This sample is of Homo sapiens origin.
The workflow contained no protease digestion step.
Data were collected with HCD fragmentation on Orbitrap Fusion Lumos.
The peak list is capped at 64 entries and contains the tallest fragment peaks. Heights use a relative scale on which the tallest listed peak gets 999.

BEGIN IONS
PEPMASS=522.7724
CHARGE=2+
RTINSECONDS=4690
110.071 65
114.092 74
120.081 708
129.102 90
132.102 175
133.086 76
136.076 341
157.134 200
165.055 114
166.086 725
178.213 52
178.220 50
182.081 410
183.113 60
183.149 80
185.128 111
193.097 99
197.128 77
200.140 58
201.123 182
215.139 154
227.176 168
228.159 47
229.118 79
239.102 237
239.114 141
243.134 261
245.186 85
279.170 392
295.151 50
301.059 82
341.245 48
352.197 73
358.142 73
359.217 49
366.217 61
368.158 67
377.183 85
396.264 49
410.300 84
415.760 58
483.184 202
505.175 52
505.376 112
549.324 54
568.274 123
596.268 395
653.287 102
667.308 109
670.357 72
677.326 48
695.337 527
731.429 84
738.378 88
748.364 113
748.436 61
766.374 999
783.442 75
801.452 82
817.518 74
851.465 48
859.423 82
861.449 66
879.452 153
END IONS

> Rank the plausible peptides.
THEDIVALF (confidence 0.99)

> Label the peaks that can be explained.
y1 (166.086), y2 (279.170), b2 (239.114), b3 (368.158), b4 (483.184), b5 (596.268), b6 (695.337), b7 (766.374), b8 (879.452), b6-H2O (677.326), b7-H2O (748.364), b8-H2O (861.449), a5 (568.274), a7 (738.378), a8 (851.465), internal-AL-CO (157.134), internal-AL (185.128), internal-DI-CO (201.123), internal-DI (229.118), imm(H) (110.071), imm(F) (120.081)

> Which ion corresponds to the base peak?
m/z 766.374 = b7; the first 7 residues (THEDIVA), charge 1+.

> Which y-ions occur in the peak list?
y1 and y2.

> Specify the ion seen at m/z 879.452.
m/z 879.452: b8, the first 8 residues (THEDIVAL), charge 1+.

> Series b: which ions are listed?
b2, b3, b4, b5, b6, b7 and b8.